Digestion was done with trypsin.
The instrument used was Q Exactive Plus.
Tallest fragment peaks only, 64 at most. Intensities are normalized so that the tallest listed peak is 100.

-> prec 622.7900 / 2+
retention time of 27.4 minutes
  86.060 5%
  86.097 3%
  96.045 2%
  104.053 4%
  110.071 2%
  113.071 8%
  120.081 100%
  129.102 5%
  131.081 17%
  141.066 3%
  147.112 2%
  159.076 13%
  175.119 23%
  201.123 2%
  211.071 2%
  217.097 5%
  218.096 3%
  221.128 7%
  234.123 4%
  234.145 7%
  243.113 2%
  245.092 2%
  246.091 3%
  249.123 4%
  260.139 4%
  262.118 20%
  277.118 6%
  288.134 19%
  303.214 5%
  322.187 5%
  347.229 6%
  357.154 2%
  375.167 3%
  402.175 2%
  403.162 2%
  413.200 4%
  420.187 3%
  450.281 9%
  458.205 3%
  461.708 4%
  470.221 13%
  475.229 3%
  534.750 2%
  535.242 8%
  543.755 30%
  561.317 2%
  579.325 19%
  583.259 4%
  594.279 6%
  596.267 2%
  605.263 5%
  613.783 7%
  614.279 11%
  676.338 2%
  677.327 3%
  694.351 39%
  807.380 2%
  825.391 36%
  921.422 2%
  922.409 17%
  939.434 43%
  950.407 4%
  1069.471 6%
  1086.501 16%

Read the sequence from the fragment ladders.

The 2+ precursor at m/z 622.7900 corresponds to a neutral mass of 1243.565 Da.

Series: y; read from: C-terminus; start: water plus a proton (19.018):
y1 175.119: +156.101 = R
y2 303.214: +128.095 = K
y3 450.281: +147.067 = F
y4 579.325: +129.044 = E
y5 694.351: +115.026 = D
y6 825.391: +131.040 = M
y7 939.434: +114.043 = N
y8 1086.501: +147.067 = F
Difference between MH+ and the last y ion: 158.07 = a mass that would fit A + S, or G + T

Starting from a proton (1.007), the b series reads from the N-terminus:
b2 159.076: +158.069 = a mass that would fit A + S, or G + T
b4 420.187: +261.111 = a mass that would fit F + N

Together the steps give [158.069]FNMDEFKR, with each open stretch written as its mass.

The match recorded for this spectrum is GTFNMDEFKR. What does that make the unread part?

158.069 = GT (calculated 158.069)
Peptide mass: 1243.566 Da (calculated).

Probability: 99%
Peak assignments: 175.12 y1 | 303.21 y2 | 450.28 y3 | 579.33 y4 | 694.35 y5 | 825.39 y6 | 413.20 y6^2 | 939.43 y7 | 470.22 y7^2 | 1086.50 y8 | 543.76 y8^2 | 594.28 y9^2 | 159.08 b2 | 420.19 b4 | 561.32 y4-H2O | 676.34 y5-H2O | 677.33 y5-NH3 | 807.38 y6-H2O | 921.42 y7-H2O | 922.41 y7-NH3 | 461.71 y7-NH3^2 | 1069.47 y8-NH3 | 534.75 y8-H2O^2 | 535.24 y8-NH3^2 | 141.07 b2-H2O | 288.13 b3-H2O | 402.18 b4-H2O | 403.16 b4-NH3 | 131.08 a2 | 613.78 parent-H2O^2 | 614.28 parent-NH3^2 | 218.10 int(NM-CO) | 221.13 int(TF-CO) | 234.12 int(FN-CO) | 246.09 int(NM) | 249.12 int(TF) | 262.12 int(FN) | 277.12 int(EF) | 104.05 imm M | 120.08 imm F